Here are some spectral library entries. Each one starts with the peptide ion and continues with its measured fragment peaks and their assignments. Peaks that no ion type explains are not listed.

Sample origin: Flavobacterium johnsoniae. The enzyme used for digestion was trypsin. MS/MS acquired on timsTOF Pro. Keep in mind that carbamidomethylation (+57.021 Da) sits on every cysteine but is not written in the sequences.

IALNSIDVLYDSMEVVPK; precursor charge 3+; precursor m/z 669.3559
244.167 117 y2
343.234 239 y3
571.350 176 y5
582.296 215 y10-NH3++
612.376 260 b6
702.388 170 y6
710.376 209 b7-NH3
727.392 300 b7
789.415 994 y7
798.476 141 a8
808.467 361 b8-H2O
826.466 508 b8
904.438 999 y8
939.540 266 b9
1067.500 343 y9
Chance of being right: 99%

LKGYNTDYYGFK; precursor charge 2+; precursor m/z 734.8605
351.205 11 y3
514.260 15 y4
677.325 26 y5
893.408 30 y7
1007.442 33 y8
1170.491 11 y9
1227.533 145 y10
1355.643 127 y11
1468.712 999 parent
Chance of being right: 99%

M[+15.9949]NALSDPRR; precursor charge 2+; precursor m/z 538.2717
262.085 21 b2
333.123 27 b3
411.247 37 y3-NH3
428.273 152 y3
446.209 18 b4
529.755 21 parent-NH3++
613.306 36 y5-NH3
630.329 32 y5
631.245 10 b6-NH3
648.263 41 b6
726.394 15 y6-NH3
743.415 16 y6
797.426 22 y7-NH3
837.416 19 b8-CH4SO
1075.532 999 parent
Chance of being right: 99%

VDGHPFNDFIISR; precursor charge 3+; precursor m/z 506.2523
375.236 510 y3
409.184 96 b4
474.199 77 internal PFND
488.321 999 y4
635.394 75 y5
864.471 92 y7
882.376 428 b8
1011.543 56 y8
1029.439 112 b9
1090.570 45 y9-H2O
Chance of being right: 90%